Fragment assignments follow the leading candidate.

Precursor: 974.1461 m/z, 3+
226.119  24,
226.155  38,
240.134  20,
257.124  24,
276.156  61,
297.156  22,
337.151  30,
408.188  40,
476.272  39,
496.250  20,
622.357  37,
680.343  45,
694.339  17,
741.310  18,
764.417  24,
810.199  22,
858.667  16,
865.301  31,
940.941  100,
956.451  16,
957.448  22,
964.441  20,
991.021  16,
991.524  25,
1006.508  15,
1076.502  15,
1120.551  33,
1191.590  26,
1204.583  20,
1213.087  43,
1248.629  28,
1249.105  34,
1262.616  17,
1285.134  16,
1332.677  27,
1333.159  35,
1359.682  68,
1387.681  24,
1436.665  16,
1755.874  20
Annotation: 226.119 [internal GPA], 226.155 [internal PK], 240.134 [internal PAA], 257.124 [b3], 276.156 [y2], 297.156 [internal GPAA], 337.151 [b4-NH3], 408.188 [b5-NH3], 476.272 [y4], 496.250 [b6], 622.357 [internal PKPVEA], 680.343 [y13^2], 991.021 [y19^2], 991.524 [y19^2 isotope], 1006.508 [y9], 1120.551 [y10], 1191.590 [y11], 1204.583 [y23-NH3^2], 1213.087 [y23^2], 1248.629 [y24^2], 1262.616 [b13], 1332.677 [y26^2], 1359.682 [y13], 1755.874 [y17]
Possible sequences: {"AQGPAAS[+27.9949]AEEPKPVEAPAANSDQTVTVKE": "doubtful, 35%"}
Neutral mass: 2919.416 Da

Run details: The study's record names Homo sapiens and Mus musculus. Sample conditions: strain: hiPSC-derived induced neurons; material: induced neurons; time: 3 weeks; extract: postsynaptic density fraction. Cleavage enzyme: trypsin. The measurements used Q Exactive as the mass spectrometer and HCD for fragmentation.